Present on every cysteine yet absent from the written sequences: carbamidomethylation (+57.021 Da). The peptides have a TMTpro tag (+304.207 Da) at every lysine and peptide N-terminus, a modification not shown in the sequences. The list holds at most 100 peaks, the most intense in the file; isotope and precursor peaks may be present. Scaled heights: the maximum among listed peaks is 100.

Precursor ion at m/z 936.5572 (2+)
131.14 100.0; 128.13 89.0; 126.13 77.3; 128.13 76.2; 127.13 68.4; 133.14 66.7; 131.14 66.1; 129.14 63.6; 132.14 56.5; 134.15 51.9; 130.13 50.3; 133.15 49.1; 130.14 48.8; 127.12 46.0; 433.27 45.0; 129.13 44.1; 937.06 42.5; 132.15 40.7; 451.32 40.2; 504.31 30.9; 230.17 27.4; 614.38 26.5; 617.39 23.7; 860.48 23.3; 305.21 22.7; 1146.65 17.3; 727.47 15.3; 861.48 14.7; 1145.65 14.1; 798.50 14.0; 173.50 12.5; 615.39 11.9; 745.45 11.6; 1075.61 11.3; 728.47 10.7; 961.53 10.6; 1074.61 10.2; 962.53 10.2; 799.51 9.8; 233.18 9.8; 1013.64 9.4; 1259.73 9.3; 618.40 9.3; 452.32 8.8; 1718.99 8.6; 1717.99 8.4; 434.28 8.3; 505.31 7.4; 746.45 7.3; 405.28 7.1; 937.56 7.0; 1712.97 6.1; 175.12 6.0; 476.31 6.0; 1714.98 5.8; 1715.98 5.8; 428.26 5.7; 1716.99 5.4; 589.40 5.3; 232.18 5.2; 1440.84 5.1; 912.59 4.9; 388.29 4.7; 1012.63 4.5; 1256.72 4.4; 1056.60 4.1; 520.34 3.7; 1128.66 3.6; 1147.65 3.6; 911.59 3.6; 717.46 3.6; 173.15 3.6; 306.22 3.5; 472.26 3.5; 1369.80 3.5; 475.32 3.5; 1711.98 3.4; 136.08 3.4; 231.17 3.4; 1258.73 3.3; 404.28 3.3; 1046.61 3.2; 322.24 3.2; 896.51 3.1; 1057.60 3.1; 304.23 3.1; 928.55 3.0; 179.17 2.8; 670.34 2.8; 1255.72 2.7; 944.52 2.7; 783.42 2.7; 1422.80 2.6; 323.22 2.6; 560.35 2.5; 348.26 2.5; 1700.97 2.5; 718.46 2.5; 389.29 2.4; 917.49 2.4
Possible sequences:
1. QALQDTLALYK - 0.99
Mods: only the fixed ones; Formula: C73[13C]14H144N16[15N]4O24; Theoretical neutral mass: 1871.1013 Da; Matched intensity: 85%; Backbone bonds with an ion: 10 of 10; Source protein: Spectrin beta chain (Sptbn1, A6JQC5); Location: 843-853; Protein's organism: Rattus norvegicus; Precursor neutral mass: 1871.100 Da; Residues the ladder does not order: none
Matched peaks:
- 126.13: reporter ion
- 127.12: reporter ion
- 127.13: reporter ion
- 128.13: reporter ion
- 128.13: reporter ion
- 129.13: reporter ion
- 129.14: reporter ion
- 130.13: reporter ion
- 130.14: reporter ion
- 131.14: reporter ion
- 131.14: reporter ion
- 132.14: reporter ion
- 132.15: reporter ion
- 133.14: reporter ion
- 133.15: reporter ion
- 134.15: reporter ion
- 136.08: immonium Y
- 305.21: intact tag
- 306.22: intact tag iso1
- 405.28: a1
- 433.27: b1
- 434.28: b1 iso1
- 451.32: y1
- 452.32: y1 iso1
- 476.31: a2
- 504.31: b2
- 505.31: b2 iso1
- 589.40: a3
- 614.38: y2
- 615.39: y2 iso1
- 617.39: b3
- 618.40: b3 iso1
- 717.46: a4
- 718.46: a4 iso1
- 727.47: y3
- 728.47: y3 iso1
- 745.45: b4
- 746.45: b4 iso1
- 798.50: y4
- 799.51: y4 iso1
- 860.48: b5
- 861.48: b5 iso1
- 911.59: y5
- 961.53: b6
- 962.53: b6 iso1
- 1012.63: y6
- 1046.61: a7
- 1056.60: b7-H2O
- 1057.60: b7-H2O iso1
- 1074.61: b7
- 1075.61: b7 iso1
- 1145.65: b8
- 1146.65: b8 iso1
- 1147.65: b8 iso2
- 1255.72: y8
- 1258.73: b9

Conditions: Organism: Rattus norvegicus. The sample: material: whole brain. Peptides were produced with trypsin as the protease. Peptides were fragmented with HCD and the spectra were recorded on Orbitrap Fusion.